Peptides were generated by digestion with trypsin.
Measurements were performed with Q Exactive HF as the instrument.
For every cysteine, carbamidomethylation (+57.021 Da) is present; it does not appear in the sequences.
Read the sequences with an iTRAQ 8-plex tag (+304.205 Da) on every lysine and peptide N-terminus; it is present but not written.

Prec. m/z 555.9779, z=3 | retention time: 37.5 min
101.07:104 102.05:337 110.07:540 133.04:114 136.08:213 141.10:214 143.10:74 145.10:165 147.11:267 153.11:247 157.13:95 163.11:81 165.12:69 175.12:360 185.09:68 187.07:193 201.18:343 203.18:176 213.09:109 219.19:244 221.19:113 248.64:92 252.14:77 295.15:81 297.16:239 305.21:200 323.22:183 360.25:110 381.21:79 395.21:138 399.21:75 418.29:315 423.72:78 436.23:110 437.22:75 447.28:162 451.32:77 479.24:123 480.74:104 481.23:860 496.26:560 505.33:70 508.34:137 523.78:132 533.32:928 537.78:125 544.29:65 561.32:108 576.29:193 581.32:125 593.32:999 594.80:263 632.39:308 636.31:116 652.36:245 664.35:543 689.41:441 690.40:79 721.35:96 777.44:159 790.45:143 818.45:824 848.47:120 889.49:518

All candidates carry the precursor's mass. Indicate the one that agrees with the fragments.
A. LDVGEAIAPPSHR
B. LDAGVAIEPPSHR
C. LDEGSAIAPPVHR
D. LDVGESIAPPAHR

A, i.e. LDVGEAIAPPSHR.

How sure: almost certain
Interpreted peaks:
imm(E)	102.05
imm(H)	110.07
y1	175.12
int(PS)	185.09
int(GE)	187.07
y4^2	248.64
y2-NH3	295.15
y5^2	297.16
tag ion	305.21
y3	399.21
b1	418.29
y4-NH3	479.24
y4	496.26
a2	505.33
b2	533.32
y5-NH3	576.29
y5	593.32
b3	632.39
y6	664.35
b4	689.41
y7	777.44
b5	818.45
y8	848.47
b6	889.49